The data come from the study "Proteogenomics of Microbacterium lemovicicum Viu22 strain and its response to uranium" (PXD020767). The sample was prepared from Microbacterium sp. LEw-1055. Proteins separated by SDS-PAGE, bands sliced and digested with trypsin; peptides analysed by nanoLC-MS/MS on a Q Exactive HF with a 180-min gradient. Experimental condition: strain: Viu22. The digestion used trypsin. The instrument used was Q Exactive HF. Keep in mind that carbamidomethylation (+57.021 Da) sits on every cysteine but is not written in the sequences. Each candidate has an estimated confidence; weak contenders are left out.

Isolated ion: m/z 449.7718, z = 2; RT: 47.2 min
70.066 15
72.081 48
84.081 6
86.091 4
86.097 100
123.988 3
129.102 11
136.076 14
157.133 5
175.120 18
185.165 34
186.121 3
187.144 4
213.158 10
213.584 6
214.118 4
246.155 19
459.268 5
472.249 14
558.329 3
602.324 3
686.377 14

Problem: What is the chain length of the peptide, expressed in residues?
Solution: A total of 8 residues.

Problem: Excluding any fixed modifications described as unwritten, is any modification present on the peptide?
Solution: Nope.

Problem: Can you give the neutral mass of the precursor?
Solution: 897.529 Da, which is the difference m/z − 1.00728 multiplied by 2.

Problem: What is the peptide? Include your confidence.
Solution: IVTLPEAR (98%)

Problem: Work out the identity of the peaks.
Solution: Imm-P 70.07, Imm-V 72.08, Imm-L/I 86.10, y1 175.12, a2 185.17, b2 213.16, y2 246.16, y4 472.25, y6 686.38

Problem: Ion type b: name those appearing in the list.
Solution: b2.